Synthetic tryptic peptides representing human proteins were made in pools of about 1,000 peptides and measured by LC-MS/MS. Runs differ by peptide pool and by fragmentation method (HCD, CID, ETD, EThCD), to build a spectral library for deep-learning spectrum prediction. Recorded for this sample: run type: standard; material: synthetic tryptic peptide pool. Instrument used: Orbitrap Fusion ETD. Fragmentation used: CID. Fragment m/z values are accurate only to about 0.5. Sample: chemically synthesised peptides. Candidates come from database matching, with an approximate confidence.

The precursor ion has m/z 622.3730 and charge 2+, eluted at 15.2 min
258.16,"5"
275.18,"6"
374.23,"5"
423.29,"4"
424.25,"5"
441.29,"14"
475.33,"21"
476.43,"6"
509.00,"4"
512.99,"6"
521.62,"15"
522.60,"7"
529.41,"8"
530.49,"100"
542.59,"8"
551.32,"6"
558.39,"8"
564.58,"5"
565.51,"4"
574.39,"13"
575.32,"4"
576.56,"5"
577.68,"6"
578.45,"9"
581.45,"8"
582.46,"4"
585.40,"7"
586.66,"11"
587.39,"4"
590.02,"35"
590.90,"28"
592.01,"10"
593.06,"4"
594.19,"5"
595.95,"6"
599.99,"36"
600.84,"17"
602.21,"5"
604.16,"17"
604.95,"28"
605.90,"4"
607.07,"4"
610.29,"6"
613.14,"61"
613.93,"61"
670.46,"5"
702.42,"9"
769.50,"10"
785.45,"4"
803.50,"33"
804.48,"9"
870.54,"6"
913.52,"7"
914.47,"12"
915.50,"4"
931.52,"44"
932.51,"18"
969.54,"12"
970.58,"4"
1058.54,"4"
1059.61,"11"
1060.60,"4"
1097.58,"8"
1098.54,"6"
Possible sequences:
#1 AIKQTQVTVQK, probability 99%
PTMs: none | Formula: C54H98N16O17 | Cleavages seen: 9 of 10 | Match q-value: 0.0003 | Precursor neutral mass: 1242.731 Da | Specificity: one end was not made by the enzyme | Residues the ladder does not order: A1-I2
Explained peaks: 530.49 y9^2+, 613.14 precursor-H2O^2+, 931.52 y8, 803.50 y7, 475.33 y4, 932.51 y8 iso1, 441.29 b4, 574.39 y5, 969.54 b9, 914.47 y8-NH3, 1059.61 y9, 769.50 b7, 804.48 y7 iso1, 702.42 y6, 1097.58 b10, 913.52 y8-H2O, 870.54 b8, 476.43 y4 iso1, 275.18 y2, 1098.54 b10 iso1, 258.16 y2-NH3, 374.23 y3, 670.46 b6, 424.25 b4-NH3, 915.50 y8-NH3 iso1, 785.45 y7-H2O, 575.32 y5 iso1, 970.58 b9 iso1, 1060.60 y9 iso1, 423.29 b4-H2O